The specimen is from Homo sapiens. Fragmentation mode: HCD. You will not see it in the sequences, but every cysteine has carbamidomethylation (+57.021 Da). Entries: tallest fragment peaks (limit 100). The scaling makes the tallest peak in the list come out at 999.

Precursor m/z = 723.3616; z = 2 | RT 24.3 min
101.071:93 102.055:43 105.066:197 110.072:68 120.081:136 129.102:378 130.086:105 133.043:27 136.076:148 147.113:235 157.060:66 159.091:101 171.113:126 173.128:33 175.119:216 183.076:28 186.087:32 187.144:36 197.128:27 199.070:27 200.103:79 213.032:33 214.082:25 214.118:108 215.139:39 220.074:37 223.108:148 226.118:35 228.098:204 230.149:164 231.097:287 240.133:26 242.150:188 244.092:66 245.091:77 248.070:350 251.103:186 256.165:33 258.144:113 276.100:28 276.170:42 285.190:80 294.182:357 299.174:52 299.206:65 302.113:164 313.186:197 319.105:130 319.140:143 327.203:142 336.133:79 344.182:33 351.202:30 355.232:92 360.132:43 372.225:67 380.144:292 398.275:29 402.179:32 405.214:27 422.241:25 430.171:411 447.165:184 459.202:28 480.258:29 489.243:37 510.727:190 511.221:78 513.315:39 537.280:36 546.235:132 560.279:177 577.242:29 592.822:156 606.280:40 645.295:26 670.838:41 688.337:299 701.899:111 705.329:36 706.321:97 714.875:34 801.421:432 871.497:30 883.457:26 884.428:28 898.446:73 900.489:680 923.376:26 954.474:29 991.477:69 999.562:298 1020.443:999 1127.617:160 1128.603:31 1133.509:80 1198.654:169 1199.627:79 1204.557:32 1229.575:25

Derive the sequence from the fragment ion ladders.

Neutral mass 1444.709 Da (precursor m/z 723.3616, 2+).

From a start of water plus a proton (19.018), the y ions read from the C-terminal end:
y1 175.119: +156.101 = R
y? 489.243: +314.124 = a gap consistent with Q + W
y? 560.279: +71.036 = A
y? 688.337: +128.058 = Q
y? 801.421: +113.084 = L/I
y? 900.489: +99.068 = V
y? 999.562: +99.073 = V
y? 1127.617: +128.055 = Q
y? 1198.654: +71.037 = A
Step from the last y ion to MH+: 247.06 = a gap consistent with C(+57.02) + S

Here is the b series, read from the N-terminus and starting from a proton (1.007):
b2 248.070: +247.063 = a gap consistent with C(+57.02) + S
b3 319.105: +71.035 = A
b4 447.165: +128.060 = Q
b5 546.235: +99.070 = V

Sequence with mass gaps: {247.063}AQVVLQA{314.124}R. L is written for L/I.

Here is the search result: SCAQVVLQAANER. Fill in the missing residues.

247.063 Da is SC[Carbamidomethyl], whose residues add up to 247.063.
314.124 Da is ANE, whose residues add up to 314.123.
Calculated mass 1444.709 Da; observed 1444.709 Da.

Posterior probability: 99%
What each peak is: 175.12 y1, 489.24 y4, 560.28 y5, 688.34 y6, 801.42 y7, 900.49 y8, 999.56 y9, 1127.62 y10, 1198.65 y11, 248.07 b2, 319.11 b3, 447.17 b4, 546.24 b5, 883.46 y8-NH3, 670.84 y12-H2O++, 220.07 a2, 299.17 internal AQV, 313.19 internal LQA, 327.20 internal QVV, 360.13 internal CAQ, 459.20 internal CAQV, 101.07 Q immonium, 102.06 E immonium, 133.04 C(cam) immonium